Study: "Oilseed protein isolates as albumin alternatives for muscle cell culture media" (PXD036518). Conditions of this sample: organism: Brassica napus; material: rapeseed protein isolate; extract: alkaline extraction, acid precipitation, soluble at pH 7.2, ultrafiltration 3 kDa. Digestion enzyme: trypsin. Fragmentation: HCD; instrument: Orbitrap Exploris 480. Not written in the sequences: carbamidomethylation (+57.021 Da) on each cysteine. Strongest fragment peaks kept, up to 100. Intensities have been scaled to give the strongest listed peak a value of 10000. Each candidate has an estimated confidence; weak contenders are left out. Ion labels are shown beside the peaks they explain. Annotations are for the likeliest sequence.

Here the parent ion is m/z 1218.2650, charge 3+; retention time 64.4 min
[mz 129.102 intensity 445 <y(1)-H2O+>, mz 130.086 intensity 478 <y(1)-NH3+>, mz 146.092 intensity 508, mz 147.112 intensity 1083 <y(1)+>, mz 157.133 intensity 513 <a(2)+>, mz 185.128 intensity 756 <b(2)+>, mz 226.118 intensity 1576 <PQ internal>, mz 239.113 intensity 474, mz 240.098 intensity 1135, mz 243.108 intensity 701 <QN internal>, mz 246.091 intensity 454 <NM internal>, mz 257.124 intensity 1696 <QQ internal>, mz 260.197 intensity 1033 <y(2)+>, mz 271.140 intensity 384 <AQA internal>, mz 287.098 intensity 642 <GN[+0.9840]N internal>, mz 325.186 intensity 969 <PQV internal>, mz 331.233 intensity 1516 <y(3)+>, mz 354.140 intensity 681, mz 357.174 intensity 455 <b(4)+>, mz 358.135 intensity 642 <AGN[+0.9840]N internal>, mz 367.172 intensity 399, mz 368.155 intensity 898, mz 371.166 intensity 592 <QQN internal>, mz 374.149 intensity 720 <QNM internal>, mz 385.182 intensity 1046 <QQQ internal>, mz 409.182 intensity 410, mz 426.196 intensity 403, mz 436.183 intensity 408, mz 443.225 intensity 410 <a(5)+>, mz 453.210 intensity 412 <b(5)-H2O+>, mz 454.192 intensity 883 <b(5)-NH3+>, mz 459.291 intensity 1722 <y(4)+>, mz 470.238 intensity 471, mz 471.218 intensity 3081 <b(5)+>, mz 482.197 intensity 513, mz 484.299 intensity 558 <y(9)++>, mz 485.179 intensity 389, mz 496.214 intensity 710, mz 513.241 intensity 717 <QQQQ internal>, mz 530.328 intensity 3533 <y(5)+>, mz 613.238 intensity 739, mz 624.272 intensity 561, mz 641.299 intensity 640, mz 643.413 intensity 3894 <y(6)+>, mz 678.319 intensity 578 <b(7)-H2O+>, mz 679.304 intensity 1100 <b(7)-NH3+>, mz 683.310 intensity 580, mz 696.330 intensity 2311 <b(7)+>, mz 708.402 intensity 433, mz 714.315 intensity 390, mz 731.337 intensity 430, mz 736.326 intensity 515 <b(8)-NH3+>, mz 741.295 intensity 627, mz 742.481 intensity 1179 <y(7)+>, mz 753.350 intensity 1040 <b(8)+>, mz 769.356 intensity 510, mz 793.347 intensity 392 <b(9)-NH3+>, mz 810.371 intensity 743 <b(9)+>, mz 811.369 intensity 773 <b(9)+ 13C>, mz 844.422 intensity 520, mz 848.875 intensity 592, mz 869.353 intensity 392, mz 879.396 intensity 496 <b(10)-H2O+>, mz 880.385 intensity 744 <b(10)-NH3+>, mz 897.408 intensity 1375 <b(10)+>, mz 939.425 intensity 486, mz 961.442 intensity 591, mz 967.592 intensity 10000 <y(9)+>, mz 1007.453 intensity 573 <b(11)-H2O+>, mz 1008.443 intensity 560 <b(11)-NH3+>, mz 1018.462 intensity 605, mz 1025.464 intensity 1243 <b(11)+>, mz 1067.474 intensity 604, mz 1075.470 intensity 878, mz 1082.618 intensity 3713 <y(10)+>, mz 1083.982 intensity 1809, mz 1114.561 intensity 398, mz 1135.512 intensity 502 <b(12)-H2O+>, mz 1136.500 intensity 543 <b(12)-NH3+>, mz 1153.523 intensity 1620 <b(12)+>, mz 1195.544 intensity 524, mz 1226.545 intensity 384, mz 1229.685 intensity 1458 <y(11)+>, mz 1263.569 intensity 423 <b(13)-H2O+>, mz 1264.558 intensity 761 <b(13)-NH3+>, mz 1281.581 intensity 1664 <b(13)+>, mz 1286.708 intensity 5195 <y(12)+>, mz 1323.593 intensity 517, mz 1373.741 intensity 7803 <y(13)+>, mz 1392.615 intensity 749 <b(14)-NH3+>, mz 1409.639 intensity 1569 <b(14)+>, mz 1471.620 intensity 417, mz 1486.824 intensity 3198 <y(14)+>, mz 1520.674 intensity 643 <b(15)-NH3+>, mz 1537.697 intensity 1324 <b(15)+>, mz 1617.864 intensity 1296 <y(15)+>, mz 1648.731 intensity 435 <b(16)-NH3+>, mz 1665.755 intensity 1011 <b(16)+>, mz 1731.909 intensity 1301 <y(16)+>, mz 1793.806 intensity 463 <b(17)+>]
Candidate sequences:
1. LAGN[+0.9840]NPQGGSQQQQQQQQNMLSGFDPQVLAQALK: high
2. LAGNN[+0.9840]PQGGSQQQQQQQQNMLSGFDPQVLAQALK: very low
Positional isomers that this scan does not fully resolve.
PTMs: deamidation on N4; Error: +0.9 ppm; Matched intensity: 81%; Cleavages seen: 29 of 33; Observed mass: 3651.773 Da; Order not fixed by the main ion series: L1-A2, G3-N4, P6-Q7, P26-Q27